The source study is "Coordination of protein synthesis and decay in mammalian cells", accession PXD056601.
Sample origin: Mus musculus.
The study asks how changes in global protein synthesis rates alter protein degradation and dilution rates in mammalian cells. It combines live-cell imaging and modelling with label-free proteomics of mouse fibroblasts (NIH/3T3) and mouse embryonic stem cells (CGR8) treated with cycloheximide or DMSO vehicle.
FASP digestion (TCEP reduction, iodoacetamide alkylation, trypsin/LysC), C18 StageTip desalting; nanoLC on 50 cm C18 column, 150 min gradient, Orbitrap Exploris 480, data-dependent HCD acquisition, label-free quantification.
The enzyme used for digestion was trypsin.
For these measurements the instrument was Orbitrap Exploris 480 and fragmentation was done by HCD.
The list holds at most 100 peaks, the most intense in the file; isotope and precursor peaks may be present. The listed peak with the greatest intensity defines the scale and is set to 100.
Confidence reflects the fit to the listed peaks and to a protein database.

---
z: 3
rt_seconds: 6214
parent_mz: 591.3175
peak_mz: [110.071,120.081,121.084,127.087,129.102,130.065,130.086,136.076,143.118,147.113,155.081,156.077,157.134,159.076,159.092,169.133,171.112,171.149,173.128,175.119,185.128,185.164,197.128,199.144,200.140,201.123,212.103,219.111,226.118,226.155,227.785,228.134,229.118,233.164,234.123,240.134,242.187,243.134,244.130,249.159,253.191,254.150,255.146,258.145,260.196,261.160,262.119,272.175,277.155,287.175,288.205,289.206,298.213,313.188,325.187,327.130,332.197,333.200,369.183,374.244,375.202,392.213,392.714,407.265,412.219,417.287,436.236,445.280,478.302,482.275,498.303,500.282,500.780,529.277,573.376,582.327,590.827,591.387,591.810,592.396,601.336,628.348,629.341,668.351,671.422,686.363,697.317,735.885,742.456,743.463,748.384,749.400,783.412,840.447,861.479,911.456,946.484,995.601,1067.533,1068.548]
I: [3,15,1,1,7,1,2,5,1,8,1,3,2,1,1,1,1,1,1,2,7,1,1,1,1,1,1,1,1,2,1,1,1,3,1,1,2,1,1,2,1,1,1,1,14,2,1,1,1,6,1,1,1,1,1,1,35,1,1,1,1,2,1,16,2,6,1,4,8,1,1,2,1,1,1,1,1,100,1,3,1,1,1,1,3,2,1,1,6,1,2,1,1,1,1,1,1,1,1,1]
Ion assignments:
110.071 → Imm-H
120.081 → Imm-F
121.084 → Imm-F M+1
136.076 → Imm-Y
156.077 → y1
249.159 → a2
255.146 → y2
277.155 → b2
369.183 → y3
392.213 → y7^2
392.714 → y7^2 M+1
482.275 → y4
601.336 → b5-18
629.341 → y5
686.363 → y6
748.384 → b6
783.412 → y7
840.447 → y8
861.479 → b7
911.456 → y9
Candidate: YIDKVEIAGPGFINVH - 98%
Modified residues: none; Formula: C83H126N20O23; Monoisotopic mass: 1770.9305 Da; Mass error: +0.1 ppm; Intensity explained: 14%; Backbone bonds with an ion: 11 of 15; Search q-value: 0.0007; Protein: Arginine--tRNA ligase, cytoplasmic (Rars1, Q9D0I9); Residues: 150-165; Taxon: Mus musculus; Peptide ends: one end was not made by the enzyme